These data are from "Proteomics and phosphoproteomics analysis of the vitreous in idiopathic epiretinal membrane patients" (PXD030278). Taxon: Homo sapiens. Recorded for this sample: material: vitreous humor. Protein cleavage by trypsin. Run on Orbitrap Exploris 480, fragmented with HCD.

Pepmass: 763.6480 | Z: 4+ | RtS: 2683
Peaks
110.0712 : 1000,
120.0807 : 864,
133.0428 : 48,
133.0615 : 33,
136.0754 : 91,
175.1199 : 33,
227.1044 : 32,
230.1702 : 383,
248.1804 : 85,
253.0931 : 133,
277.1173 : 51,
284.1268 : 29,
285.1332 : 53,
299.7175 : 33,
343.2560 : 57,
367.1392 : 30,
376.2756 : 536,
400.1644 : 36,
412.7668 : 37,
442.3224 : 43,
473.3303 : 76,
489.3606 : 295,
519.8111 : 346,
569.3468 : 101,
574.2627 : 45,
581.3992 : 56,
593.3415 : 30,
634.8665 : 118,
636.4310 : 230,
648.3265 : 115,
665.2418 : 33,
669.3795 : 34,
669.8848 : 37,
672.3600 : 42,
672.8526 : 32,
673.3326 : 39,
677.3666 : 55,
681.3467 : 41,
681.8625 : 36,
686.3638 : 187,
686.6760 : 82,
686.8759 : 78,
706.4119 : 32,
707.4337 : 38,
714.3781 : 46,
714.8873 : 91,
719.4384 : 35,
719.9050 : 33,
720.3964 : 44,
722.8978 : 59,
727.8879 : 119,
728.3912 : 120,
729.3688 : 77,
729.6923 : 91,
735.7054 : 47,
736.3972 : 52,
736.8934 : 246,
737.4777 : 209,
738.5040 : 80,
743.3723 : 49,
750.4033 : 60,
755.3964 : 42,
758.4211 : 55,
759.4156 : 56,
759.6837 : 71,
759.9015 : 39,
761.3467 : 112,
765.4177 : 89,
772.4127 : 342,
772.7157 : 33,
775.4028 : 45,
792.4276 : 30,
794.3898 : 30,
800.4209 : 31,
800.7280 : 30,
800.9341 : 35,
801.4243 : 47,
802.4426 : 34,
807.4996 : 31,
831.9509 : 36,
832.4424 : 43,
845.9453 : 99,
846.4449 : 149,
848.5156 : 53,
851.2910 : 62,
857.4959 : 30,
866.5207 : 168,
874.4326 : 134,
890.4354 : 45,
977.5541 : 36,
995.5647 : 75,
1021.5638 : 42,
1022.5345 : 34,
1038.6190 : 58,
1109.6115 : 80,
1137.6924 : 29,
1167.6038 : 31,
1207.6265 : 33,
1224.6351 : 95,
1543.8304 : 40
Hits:
1. (tmt)-LVRPEVDVMCTAFHDNEETFLK(tmt), 99%
Modified residues: a TMT 6/10/11-plex tag on the N-terminus and a TMT 6/10/11-plex tag on K22; Theoretical neutral mass: 3050.5611 Da; Neutral mass: 3050.563 Da; Order not fixed by the main ion series: P4-E5, V6-D7
Fragment matches: 110.0712 = immonium H; 120.0807 = immonium F; 227.1044 = internal-PE; 230.1702 = tag ion; 253.0931 = internal-HD; 285.1332 = internal-FH; 299.7175 = b3(2+); 343.2560 = b1; 367.1392 = internal-HDN; 376.2756 = y1; 400.1644 = internal-FHD; 412.7668 = b5(2+); 442.3224 = b2; 489.3606 = y2; 519.8111 = b7(2+); 569.3468 = b8(2+); 581.3992 = b3-17; 634.8665 = b9(2+); 636.4310 = y3; 648.3265 = b15(3+); 677.3666 = b10-18(2+); 681.3467 = y9(2+); 686.3638 = b10(2+); 727.8879 = b11-18(2+); 728.3912 = b11-17(2+); 729.3688 = b17(3+); 736.8934 = b11(2+); 737.4777 = y4; 772.4127 = b12(2+); 807.4996 = b5-17; 845.9453 = b13(2+); 846.4449 = b13(2+) M+1; 848.5156 = y5-18; 866.5207 = y5; 977.5541 = y6-18; 995.5647 = y6; 1038.6190 = b7; 1109.6115 = y7; 1137.6924 = b8; 1207.6265 = y8-17; 1224.6351 = y8; 1543.8304 = b12